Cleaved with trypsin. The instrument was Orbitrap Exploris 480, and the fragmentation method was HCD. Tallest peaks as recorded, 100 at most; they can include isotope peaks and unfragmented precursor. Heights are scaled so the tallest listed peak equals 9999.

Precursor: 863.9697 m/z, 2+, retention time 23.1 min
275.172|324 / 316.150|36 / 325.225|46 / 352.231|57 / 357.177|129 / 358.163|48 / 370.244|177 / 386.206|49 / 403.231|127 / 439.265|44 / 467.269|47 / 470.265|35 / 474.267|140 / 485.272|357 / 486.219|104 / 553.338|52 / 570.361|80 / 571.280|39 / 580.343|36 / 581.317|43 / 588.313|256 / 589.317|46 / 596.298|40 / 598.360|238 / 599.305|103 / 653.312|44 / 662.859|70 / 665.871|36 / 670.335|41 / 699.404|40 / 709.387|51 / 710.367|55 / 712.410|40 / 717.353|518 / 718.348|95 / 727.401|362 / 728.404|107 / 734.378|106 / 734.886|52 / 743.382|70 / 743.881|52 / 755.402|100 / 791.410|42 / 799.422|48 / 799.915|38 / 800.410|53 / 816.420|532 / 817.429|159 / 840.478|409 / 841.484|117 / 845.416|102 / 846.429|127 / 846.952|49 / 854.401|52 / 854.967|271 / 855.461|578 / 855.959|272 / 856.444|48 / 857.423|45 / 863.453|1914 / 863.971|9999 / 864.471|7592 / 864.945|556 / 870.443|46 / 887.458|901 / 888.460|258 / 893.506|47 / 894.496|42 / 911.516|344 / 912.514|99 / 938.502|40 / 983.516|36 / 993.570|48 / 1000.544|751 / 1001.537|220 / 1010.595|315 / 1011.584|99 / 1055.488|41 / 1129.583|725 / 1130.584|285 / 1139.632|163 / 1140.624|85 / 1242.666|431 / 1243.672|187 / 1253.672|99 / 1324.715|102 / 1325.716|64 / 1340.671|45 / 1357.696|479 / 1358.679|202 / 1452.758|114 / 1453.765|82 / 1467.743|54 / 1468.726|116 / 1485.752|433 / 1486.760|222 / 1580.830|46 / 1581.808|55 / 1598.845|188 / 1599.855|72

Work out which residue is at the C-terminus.
Lysine [K].

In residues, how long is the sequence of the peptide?
16 residues in total.

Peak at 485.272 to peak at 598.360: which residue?
A difference of 113.088 is observed; it matches leucine or isoleucine (L/I), residue mass 113.084.

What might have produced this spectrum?
KIQDLELAVENAQGAK - secure, 99%

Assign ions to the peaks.
863.971 precursor(2+); 864.471 precursor(2+) isotope; 887.458 y9; 1000.544 y10; 1129.583 y11; 855.461 precursor-17(2+); 816.420 y8; 717.353 y7; 1357.696 y13; 1485.752 y14; 1242.666 y12; 840.478 b7; 727.401 b6; 485.272 b4; 911.516 b8; 275.172 y3; 1010.595 b9; 1130.584 y11 isotope; 855.959 precursor-17(2+) isotope; 854.967 precursor-18(2+); 888.460 y9 isotope; 588.313 y6; 598.360 b5; 1486.760 y14 isotope; 1598.845 y15; 1243.672 y12 isotope; 370.244 b3; 1139.632 b10; 817.429 y8 isotope; 474.267 y5; 357.177 internal IQD; 403.231 y4; 841.484 b7 isotope; 1468.726 y14-17; 1452.758 b13; 728.404 b6 isotope; 734.378 y14-18(2+); 486.219 internal QDLE; 1324.715 b12; 755.402 b14(2+); 912.514 b8 isotope; 1253.672 b11; 1453.765 b13 isotope; 570.361 a5; 1599.855 y15 isotope; 743.382 y14(2+); 662.859 b12(2+); 1325.716 b12 isotope; 352.231 b3-18; 1581.808 y15-17; 710.367 b6-17; 1467.743 y14-18; 743.881 y14(2+) isotope; 734.886 y14-18(2+) isotope; 709.387 b6-18; 386.206 y4-17; 358.163 internal DLE; 993.570 b9-17; 467.269 b4-18; 893.506 b8-18; 589.317 y6 isotope; 870.443 y9-17; 1580.830 b15; 1340.671 y13-17; 894.496 b8-17; 791.410 y15-17(2+); 699.404 a6; 571.280 y6-17; 983.516 y10-17; 580.343 b5-18

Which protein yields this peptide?
Adventurous-gliding motility protein Z (aglZ, Q1D823), residues 1184 to 1199.

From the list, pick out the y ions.
y3, y4, y5, y6, y7, y8, y9, y10, y11, y12, y13, y14 and y15.

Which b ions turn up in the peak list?
b3, b4, b5, b6, b7, b8, b9, b10, b11, b12, b13, b14 and b15.

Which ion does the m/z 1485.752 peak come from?
m/z 1485.752 = y14; the last 14 residues (QDLELAVENAQGAK), charge 1+.